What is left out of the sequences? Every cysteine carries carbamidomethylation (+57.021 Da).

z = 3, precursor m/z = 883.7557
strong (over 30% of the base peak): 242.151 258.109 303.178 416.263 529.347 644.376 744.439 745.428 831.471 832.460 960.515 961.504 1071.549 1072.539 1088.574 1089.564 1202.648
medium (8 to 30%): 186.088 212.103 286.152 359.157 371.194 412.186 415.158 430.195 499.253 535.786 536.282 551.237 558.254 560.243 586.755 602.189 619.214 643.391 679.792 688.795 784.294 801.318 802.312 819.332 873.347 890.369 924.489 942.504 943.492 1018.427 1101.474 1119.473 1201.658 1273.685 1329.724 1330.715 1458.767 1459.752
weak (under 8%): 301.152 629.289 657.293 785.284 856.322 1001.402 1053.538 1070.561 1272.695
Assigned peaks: {"y2 +QR": 303.178, "y3 +L": 416.263, "y4 +I": 529.347, "y5 +N": 643.391, "y6 +T": 744.439, "y7 +S": 831.471, "y8 +E": 960.515, "y9 +Q": 1088.574, "y10 +L": 1201.658, "y11 +A": 1272.695, "y12 +G": 1329.724, "y13 +E": 1458.767, "b2 +NA": 186.088, "b4 +ND": 415.158, "b6 +GM[+15.9949]": 619.214, "b8 +SL": 819.332, "b9 +A": 890.369, "b10 +Q": 1018.427, "b11 +T": 1119.473, "y2-NH3": 286.152, "y8-H2O": 942.504, "y8-NH3": 943.492, "y9-H2O": 1070.561, "y9-NH3": 1071.549, "y9-H2O++": 535.786, "y9-NH3++": 536.282, "b6-NH3": 602.189, "b8-H2O": 801.318, "b8-NH3": 802.312, "b9-NH3": 873.347, "b10-NH3": 1001.402, "b11-H2O": 1101.474, "internal LQ": 242.151, "internal QE": 258.109, "internal AQT": 301.152, "internal TAEG": 359.157, "internal LQE": 371.194, "internal QTAE": 430.195}
Best match: NANDGM[+15.9949]SLAQTAEGALQESTNILQR with an M+1 precursor (highly likely, 85%)
Modified residues: oxidation on M6 | Theoretical neutral mass: 2647.2508 Da | Explained intensity: 58% | Bonds covered: 19 of 24 | Protein match: Flagellin (fliC, Q884Y7) | Protein positions: 67-91 | Order not shown by the fragments: N1-A2, N3-D4, G5-M6, S7-L8, Q24-R25

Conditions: Experimental condition: organism: Arabidopsis thaliana; strain: Columbia; material: submerged culture medium; genotype: wild type; medium: B5 liquid medium with 1% sucrose; extract: Lys-C/trypsin digest. Proteins were proteolysed with trypsin. Fragmentation was carried out by HCD, with Q Exactive as the instrument.